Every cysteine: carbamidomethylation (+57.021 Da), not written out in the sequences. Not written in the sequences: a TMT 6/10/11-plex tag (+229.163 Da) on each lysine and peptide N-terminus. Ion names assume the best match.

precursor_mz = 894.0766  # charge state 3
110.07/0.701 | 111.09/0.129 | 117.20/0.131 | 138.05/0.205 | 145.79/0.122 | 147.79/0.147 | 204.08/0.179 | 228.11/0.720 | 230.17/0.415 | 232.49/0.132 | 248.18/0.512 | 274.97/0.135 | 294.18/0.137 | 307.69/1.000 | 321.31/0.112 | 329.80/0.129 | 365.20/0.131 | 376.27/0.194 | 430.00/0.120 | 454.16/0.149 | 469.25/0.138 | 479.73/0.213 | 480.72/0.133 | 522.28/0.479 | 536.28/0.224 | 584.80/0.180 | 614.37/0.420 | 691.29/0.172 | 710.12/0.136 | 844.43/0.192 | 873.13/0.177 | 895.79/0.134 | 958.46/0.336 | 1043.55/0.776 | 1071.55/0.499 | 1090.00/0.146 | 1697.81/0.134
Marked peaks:
b3 614.37
b3^2+ 307.69
b4^2+ 365.20
b5 844.43
b7 958.46
b7^2+ 479.73
b8 1071.55
b8^2+ 536.28
b9^2+ 584.80
a8 1043.55
internal PPV 294.18
internal HDSN 454.16
imm. H 110.07
cleaved tag 230.17
Proposed peptide: RLN[Deamidated]DN[Deamidated]GGLPPVSVDTEESHDSNP - 0.85
Monoisotopic mass: 2679.2463 Da; Backbone bonds with an ion: 6 of 22; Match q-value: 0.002; From protein: Neuronal-specific septin-3 (Septin3, Q9Z1S5); Organism: Mus musculus; Residues the ladder does not order: R1-N3, P10-P23

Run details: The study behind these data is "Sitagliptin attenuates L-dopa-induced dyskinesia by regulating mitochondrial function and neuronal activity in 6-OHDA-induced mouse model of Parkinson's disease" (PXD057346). Material from Mus musculus was analysed. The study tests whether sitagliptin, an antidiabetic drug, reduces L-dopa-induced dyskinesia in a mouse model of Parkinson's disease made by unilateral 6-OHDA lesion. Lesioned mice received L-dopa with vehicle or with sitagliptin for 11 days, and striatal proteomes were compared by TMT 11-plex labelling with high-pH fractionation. Sample conditions: run type: fraction series; material: striatum; mixed conditions: vehicle + L-dopa and sitagliptin + L-dopa; fraction: fraction 03. Cleaved with trypsin. The measurements used Orbitrap Exploris 240 as the mass spectrometer and HCD for fragmentation.